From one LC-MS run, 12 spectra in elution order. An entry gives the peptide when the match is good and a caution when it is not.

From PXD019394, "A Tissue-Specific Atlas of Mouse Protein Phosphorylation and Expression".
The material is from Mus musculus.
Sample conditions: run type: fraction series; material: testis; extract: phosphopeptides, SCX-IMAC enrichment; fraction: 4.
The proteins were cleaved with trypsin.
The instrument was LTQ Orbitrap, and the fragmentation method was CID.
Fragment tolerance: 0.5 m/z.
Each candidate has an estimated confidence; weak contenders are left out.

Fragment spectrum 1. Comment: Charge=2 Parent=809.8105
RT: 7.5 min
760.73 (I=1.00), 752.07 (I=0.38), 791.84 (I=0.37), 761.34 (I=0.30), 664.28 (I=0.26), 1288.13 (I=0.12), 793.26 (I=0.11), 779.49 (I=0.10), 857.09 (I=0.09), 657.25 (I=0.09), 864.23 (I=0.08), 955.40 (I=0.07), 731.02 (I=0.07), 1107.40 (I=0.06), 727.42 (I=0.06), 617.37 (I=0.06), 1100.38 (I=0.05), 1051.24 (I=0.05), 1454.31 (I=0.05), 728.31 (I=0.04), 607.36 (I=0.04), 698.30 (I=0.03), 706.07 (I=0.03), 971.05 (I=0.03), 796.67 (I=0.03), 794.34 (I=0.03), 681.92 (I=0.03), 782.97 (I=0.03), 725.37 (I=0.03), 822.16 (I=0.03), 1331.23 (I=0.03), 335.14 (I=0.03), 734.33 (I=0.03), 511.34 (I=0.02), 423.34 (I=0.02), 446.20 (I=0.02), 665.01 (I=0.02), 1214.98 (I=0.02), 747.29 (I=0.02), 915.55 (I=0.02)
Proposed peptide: ASEGS(ph)GGEAEGGQSTSK
Conf.: fairly high, 90%
Molecular formula: C58H96N19O33P
Backbone bonds with an ion: 7 of 16
Organism: Mus musculus
Observed mass: 1617.606 Da
Residues the ladder does not order: A1-S2, E3-S5, G6-E8, G12-S14, T15-K17
Peak annotations: y3 = 335.14 | y6 = 607.36 | y14-98^2 = 617.37 | b8-98 = 657.25 | y7 = 664.28 | y15-98^2 = 681.92 | y16-98^2 = 725.37 | y15^2 = 731.02 | p-98^2 = 760.73 | y8 = 793.26 | y8 13C = 794.34 | b10-98 = 857.09 | y9 = 864.23 | b10 = 955.40 | b12-18 = 1051.24 | y12 = 1107.40 | b16-18 = 1454.31

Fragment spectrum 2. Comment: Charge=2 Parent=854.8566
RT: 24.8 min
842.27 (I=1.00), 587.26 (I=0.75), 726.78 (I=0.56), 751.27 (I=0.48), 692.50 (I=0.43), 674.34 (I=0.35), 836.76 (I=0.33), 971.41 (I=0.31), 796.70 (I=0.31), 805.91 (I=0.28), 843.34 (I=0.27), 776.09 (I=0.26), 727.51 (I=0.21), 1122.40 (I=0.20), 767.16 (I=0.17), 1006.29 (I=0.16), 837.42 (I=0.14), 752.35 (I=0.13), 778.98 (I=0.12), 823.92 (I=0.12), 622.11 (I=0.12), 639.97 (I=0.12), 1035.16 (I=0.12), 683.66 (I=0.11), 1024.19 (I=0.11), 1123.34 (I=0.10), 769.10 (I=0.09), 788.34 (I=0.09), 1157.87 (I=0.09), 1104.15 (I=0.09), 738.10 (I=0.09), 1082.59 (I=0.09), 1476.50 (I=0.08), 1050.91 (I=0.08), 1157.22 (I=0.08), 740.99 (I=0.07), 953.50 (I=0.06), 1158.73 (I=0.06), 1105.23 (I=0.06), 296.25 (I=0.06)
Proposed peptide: ASS(ph)PEGEEPASPQQSK
Conf.: fairly high, 90%
Molecular formula: C66H106N19O32P
Backbone bonds with an ion: 6 of 15
Organism: Mus musculus
Observed mass: 1707.699 Da
Residues the ladder does not order: A1-S2, P4-E7, P9-A10, P12-K16
Peak annotations: y5 = 587.26 | y6 = 674.34 | y13^2 = 692.50 | y14-98^2 = 726.78 | b7 = 738.10 | b8-98 = 769.10 | y14^2 = 776.09 | p-98^2 = 805.91 | y8 = 842.27 | y8 13C = 843.34 | y9-18 = 953.50 | y9 = 971.41 | b10 = 1035.16 | b11 = 1122.40 | b11 13C = 1123.34

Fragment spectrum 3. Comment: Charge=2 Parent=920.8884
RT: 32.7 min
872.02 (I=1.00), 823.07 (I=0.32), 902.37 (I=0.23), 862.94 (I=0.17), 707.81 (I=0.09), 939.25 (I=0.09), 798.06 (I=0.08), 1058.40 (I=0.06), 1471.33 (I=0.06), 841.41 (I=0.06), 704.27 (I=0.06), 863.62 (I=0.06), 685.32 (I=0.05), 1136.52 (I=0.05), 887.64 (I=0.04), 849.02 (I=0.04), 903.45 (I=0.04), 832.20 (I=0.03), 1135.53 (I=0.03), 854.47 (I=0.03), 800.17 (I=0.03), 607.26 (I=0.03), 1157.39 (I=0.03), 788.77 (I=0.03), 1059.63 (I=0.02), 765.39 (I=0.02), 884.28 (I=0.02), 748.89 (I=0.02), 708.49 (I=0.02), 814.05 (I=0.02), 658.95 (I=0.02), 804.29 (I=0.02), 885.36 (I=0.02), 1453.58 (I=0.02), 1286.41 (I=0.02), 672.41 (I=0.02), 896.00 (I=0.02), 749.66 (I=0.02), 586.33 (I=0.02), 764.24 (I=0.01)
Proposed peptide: SGS(ph)DAGEVRPPTPAS(ph)PR
Conf.: medium, 70%
Competing matches: S(ph)GSDAGEVRPPTPAS(ph)PR, very low, 25%
Organism: Mus musculus
Observed mass: 1839.762 Da
Peak annotations (first sequence): b7-98 = 586.33 | y5 = 607.26 | y13-98^2 = 658.95 | b8-98 = 685.32 | y13^2 = 707.81 | y8-98 = 804.29 | b9-98 = 841.41 | y15^2 = 849.02 | p-98^2 = 872.02 | y8-18 = 884.28 | y8 = 902.37 | y8 13C = 903.45 | b9 = 939.25 | y9 = 1058.40 | b12-98 = 1136.52 | y10 = 1157.39

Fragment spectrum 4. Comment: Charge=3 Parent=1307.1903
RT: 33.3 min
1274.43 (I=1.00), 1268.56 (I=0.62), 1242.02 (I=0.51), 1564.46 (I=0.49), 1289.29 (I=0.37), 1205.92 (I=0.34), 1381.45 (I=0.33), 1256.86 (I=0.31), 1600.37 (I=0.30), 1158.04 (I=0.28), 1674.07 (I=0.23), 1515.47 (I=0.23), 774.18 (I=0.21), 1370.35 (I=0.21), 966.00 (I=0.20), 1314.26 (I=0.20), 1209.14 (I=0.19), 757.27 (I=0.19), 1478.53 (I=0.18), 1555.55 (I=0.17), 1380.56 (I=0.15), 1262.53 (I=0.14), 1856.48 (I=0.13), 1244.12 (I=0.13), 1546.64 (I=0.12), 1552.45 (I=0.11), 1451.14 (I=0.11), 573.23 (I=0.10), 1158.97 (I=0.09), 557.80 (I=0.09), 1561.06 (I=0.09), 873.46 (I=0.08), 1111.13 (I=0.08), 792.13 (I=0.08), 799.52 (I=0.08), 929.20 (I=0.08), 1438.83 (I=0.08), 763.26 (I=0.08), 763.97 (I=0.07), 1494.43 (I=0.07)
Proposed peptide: ASGSGSC(cam)NAPGS(ph)PEGSSQLC(cam)SPRAS(ph)PDASSNPEPAETR
Conf.: low, 50%
Competing matches: ASGSGSC(cam)NAPGS(ph)PEGSSQLC(cam)S(ph)PRASPDASSNPEPAETR, very low, 20%
Observed mass: 3918.549 Da
Peak annotations (first sequence): y5 = 573.23 | b9-18 = 774.18 | b9 = 792.13 | y7 = 799.52 | b11-17 = 929.20 | y24-98^2 = 1242.02 | y23^2 = 1262.53 | p-98^3 = 1274.43 | b27^2 = 1381.45 | y27-98^2 = 1438.83 | y27-18^2 = 1478.53 | b17-18 or b31-18^2 = 1552.45 | y29-18^2 = 1555.55 | b31^2 or b32-98^2 = 1561.06 | y29^2 = 1564.46 | y30^2 = 1600.37 | b33^2 or b34-98^2 = 1674.07

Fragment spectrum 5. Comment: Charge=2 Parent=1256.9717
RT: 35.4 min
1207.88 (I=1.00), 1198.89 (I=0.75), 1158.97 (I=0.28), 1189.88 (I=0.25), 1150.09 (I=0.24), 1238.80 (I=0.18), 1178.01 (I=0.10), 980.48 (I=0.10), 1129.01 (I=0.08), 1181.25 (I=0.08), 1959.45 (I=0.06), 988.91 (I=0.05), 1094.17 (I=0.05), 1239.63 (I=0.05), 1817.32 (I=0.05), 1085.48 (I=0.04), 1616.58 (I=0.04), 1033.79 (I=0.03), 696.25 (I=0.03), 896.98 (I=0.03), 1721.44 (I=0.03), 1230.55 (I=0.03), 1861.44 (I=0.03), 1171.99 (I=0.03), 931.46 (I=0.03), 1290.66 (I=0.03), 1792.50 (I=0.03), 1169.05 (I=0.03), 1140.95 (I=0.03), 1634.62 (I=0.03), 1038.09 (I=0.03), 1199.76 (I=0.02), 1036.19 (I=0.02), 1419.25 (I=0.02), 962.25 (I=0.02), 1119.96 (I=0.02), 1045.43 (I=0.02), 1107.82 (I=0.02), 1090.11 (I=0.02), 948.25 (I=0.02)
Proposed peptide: ASS(ph)IDS(ph)ASNTELQTHDMSSDEK
Conf.: fairly high, 85%
Competing matches: AS(ph)SIDS(ph)ASNTELQTHDMSSDEK, very low, 5%
Molecular formula: C92H151N27O49P2S
Backbone bonds with an ion: 8 of 21
Organism: Mus musculus
Observed mass: 2511.929 Da
Residues the ladder does not order: A1-S2, S3-D5, N9-T10, E11-T14, H15-D16, M17-K22
Peak annotations (first sequence): y6 = 696.25 | y8 = 948.25 | y17^2 = 980.48 | y18-98^2 = 988.91 | y19-98^2 = 1045.43 | y20^2 = 1178.01 | p-98^2 = 1207.88 | y12 = 1419.25 | y14-18 = 1616.58 | y14 = 1634.62 | y15 = 1721.44 | y16 = 1792.50 | b16 = 1817.32 | y17-98 = 1861.44 | y17 = 1959.45

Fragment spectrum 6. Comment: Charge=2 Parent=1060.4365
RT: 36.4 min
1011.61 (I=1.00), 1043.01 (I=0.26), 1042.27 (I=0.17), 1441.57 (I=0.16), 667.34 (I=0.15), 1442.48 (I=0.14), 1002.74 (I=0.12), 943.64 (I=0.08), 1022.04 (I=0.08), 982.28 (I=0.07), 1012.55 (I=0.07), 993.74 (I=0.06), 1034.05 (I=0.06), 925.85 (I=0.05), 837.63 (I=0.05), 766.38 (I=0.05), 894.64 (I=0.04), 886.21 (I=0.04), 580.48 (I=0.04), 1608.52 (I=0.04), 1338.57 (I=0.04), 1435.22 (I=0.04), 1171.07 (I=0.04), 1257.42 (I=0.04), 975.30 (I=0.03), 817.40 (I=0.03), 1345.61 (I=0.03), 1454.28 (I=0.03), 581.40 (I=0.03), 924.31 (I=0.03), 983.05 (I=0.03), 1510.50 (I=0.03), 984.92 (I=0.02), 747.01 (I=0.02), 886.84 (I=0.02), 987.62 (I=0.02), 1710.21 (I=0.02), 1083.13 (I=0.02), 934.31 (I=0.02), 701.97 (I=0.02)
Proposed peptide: SFNYS(ph)PSSSTSEVSSTSASK
Conf.: fairly high, 95%
Molecular formula: C84H131N22O40P
Backbone bonds with an ion: 8 of 19
Organism: Mus musculus
Observed mass: 2118.858 Da
Residues the ladder does not order: S1-F2, P6-S7, S8-T10, S11-E12, S14-K20
Peak annotations: y7 = 667.34 | y8 = 766.38 | y17^2 = 886.21 | y18^2 = 943.64 | y10 = 982.28 | p-98^2 = 1011.61 | y13 = 1257.42 | y15 = 1441.57 | y16-98 = 1510.50 | y16 = 1608.52

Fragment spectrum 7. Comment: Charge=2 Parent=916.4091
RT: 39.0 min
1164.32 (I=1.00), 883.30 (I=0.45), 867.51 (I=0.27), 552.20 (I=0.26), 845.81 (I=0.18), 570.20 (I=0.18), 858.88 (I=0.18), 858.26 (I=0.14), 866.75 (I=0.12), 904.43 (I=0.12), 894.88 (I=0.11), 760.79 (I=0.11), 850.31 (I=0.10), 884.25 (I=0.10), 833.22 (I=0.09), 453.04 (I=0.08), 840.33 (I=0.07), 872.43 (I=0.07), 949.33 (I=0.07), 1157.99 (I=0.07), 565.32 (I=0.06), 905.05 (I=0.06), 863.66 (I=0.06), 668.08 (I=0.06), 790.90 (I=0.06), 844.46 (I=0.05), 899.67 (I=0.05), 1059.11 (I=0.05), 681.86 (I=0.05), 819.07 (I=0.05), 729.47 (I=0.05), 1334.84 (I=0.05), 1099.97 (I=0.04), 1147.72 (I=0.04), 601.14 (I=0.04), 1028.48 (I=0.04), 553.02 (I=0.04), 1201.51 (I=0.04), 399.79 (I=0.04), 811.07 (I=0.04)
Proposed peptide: S(ph)SDQAVPAIPTSNSYSK
Conf.: medium, 65%
Competing matches: SS(ph)DQAVPAIPTSNSYSK, very low, 20%
Organism: Mus musculus
Observed mass: 1830.804 Da
Peak annotations (first sequence): b4-98 = 399.79 | b5-17 = 552.20 | b5-17 13C = 553.02 | b6-98 = 570.20 | b8-17 = 819.07 | y16^2 = 833.22 | p-98^2 = 867.51 | y8 = 883.30 | y8 13C = 884.25 | b9 = 949.33 | b10-18 = 1028.48 | y11 = 1164.32

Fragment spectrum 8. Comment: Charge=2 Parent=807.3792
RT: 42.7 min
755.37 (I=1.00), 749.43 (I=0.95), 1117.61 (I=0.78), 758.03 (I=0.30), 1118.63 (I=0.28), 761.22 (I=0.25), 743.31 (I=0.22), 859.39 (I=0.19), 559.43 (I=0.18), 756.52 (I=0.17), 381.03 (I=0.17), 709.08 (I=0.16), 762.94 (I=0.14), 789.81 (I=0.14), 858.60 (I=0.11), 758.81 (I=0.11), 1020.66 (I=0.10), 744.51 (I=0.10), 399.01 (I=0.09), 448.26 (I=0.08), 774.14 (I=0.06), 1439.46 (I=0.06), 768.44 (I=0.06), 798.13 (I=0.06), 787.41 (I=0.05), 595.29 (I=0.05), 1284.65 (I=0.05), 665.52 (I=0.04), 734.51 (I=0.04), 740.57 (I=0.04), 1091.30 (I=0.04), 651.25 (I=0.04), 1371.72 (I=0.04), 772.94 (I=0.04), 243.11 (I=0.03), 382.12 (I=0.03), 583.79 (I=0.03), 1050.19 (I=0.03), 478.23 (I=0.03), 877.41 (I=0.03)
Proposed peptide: NQSS(ph)PPPAPPLC(cam)LR
Conf.: fairly high, 90%
Competing matches: NQS(ph)SPPPAPPLC(cam)LR, very low, 5%
Molecular formula: C66H109N20O23PS
Backbone bonds with an ion: 7 of 13
Organism: Mus musculus
Observed mass: 1612.744 Da
Residues the ladder does not order: N1-Q2, P6-A8, P9-L11, C12-L13
Peak annotations (first sequence): b2 = 243.11 | b4-98 = 399.01 | y3 = 448.26 | y10^2 = 559.43 | y6 = 755.37 | y6 13C = 756.52 | b8-98 = 761.22 | b9-98 = 858.60 | b8 = 859.39 | y9 = 1020.66 | y10 = 1117.61 | y10 13C = 1118.63 | y11 = 1284.65 | y12 = 1371.72 | b13 = 1439.46

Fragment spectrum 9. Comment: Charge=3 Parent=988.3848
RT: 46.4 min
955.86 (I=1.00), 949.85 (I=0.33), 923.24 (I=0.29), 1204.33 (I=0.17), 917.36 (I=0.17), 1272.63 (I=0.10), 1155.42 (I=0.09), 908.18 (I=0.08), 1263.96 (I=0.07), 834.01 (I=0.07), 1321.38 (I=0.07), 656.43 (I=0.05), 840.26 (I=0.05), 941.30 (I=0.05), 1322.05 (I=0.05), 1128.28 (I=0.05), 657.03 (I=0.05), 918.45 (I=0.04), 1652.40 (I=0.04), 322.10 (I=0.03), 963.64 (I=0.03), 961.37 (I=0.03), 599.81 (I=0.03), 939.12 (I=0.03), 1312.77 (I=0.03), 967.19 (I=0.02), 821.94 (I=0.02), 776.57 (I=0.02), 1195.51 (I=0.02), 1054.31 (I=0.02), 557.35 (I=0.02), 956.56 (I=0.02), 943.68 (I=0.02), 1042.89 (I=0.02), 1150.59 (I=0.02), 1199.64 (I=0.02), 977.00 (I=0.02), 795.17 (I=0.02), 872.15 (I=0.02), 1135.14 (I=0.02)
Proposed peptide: (pyro)-QAS(ph)DEDFRTS(ph)QEDLRYPTDEDFR
Conf.: low, 55%
Competing matches: (pyro)-QAS(ph)DEDFRT(ph)SQEDLRYPTDEDFR, very low, 20%; (pyro)-QASDEDFRT(ph)S(ph)QEDLRYPTDEDFR, very low, 15%
Organism: Mus musculus
Observed mass: 2962.133 Da
Peak annotations (first sequence): b9^2 = 557.35 | y9^2 = 599.81 | y14-17^2 or y14-18^2 = 917.36 | p-98^3 = 955.86 | b15^2 = 961.37 | y16^2 = 1054.31 | y17^2 = 1128.28 | b19-98^2 = 1150.59 | b20^2 = 1263.96 | b21-98^2 = 1272.63 | b21^2 = 1321.38 | b13 = 1652.40

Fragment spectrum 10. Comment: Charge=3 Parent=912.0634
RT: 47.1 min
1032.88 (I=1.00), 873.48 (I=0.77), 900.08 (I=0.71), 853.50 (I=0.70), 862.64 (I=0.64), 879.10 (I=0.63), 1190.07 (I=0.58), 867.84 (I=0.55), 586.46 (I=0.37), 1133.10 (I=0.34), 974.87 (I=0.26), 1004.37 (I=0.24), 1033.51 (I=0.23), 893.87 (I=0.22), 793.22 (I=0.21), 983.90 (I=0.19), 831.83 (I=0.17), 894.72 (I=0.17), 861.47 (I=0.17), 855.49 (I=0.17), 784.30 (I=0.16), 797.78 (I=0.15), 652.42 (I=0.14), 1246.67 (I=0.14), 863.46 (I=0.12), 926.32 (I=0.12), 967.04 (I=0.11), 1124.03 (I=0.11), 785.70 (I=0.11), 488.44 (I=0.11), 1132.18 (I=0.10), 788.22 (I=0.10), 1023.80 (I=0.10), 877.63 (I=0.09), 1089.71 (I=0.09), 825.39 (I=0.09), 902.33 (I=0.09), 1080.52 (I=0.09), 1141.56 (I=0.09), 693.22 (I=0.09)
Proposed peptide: ELLNSLGGESS(ph)GGTT(ph)PVGSFHTEAAR
Conf.: very low, 35%
Competing matches: ELLNSLGGESS(ph)GGT(ph)TPVGSFHTEAAR, very low, 15%; ELLNSLGGES(ph)SGGTT(ph)PVGSFHTEAAR, very low, 10%; ELLNSLGGESSGGT(ph)T(ph)PVGSFHTEAAR, very low, 10%
Observed mass: 2733.168 Da
Peak annotations (first sequence): y9^2 = 488.44 | y11^2 = 586.46 | b6-18 = 652.42 | b8 or y15^2 = 784.30 | y17-98^2 = 862.64 | y16^2 = 867.84 | p-98^3 = 879.10 | b18-18^2 = 900.08 | y18-18^2 = 967.04 | y20-98^2 = 983.90 | y19^2 = 1004.37 | y20^2 = 1032.88 | y21^2 = 1089.71 | y22^2 = 1133.10 | y23^2 = 1190.07 | y24^2 = 1246.67

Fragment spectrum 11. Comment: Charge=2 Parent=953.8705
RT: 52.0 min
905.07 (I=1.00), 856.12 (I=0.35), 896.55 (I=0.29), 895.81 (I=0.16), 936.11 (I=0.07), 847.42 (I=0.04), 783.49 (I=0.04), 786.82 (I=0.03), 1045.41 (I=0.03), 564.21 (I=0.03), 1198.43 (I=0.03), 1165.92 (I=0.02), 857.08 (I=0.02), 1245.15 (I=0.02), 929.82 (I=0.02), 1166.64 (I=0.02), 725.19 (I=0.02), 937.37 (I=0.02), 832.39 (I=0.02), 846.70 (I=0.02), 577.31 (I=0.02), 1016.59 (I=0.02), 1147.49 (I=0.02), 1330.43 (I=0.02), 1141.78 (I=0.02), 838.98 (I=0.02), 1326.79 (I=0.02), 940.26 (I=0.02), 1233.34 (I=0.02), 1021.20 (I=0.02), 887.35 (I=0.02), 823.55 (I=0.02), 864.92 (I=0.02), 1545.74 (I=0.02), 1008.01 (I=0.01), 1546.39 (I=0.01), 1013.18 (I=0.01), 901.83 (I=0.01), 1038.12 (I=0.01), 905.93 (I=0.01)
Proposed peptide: NEFWFS(ph)DGS(ph)LSDKSK
Conf.: medium, 65%
Competing matches: NEFWFS(ph)DGSLS(ph)DKSK, very low, 15%; NEFWFS(ph)DGSLSDKS(ph)K, very low, 10%
Organism: Mus musculus
Observed mass: 1905.726 Da
Peak annotations (first sequence): y5 = 564.21 | b4 = 577.31 | y13-98^2 = 783.49 | y14^2 = 896.55 | p-98^2 = 905.07 | y9 = 1016.59 | b8-18 = 1045.41

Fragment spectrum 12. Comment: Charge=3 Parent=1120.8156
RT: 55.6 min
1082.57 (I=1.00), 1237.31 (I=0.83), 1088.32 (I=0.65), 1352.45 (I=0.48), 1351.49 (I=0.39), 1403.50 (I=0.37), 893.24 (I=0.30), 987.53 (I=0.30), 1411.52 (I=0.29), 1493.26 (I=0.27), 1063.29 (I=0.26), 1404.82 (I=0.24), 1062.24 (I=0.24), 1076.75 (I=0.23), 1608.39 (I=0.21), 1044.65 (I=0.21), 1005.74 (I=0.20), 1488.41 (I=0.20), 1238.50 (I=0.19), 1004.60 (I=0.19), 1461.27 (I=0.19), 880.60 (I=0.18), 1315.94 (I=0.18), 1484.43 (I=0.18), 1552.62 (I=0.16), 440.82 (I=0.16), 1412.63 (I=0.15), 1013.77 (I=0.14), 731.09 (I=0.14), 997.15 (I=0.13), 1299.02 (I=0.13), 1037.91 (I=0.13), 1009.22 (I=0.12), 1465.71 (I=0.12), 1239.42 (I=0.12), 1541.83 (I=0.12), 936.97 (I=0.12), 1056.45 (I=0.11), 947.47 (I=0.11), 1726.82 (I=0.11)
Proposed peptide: LHS(ph)LSISS(ph)DTTADSFSSLNPEEQEALYMK
Conf.: very low, 5%
Competing matches: LHS(ph)LSIS(ph)SDTTADSFSSLNPEEQEALYMK, very low, 5%; LHSLS(ph)ISS(ph)DTTADSFSSLNPEEQEALYMK, very low, 5%; LHSLS(ph)IS(ph)SDTTADSFSSLNPEEQEALYMK, very low, 5%
Observed mass: 3359.425 Da
Peak annotations (first sequence): b6 = 731.09 | y15^2 = 893.24 | y16^2 = 936.97 | b18^2 = 1005.74 | b19-98^2 = 1013.77 | b19^2 or b20-98^2 = 1062.24 | p-98^3 = 1088.32 | y10 = 1237.31 | y10 13C = 1238.50 | y23^2 = 1315.94 | y11 = 1351.49 | b26-98^2 = 1411.52 | b13 = 1488.41 | b27-98^2 = 1493.26 | b27^2 = 1541.83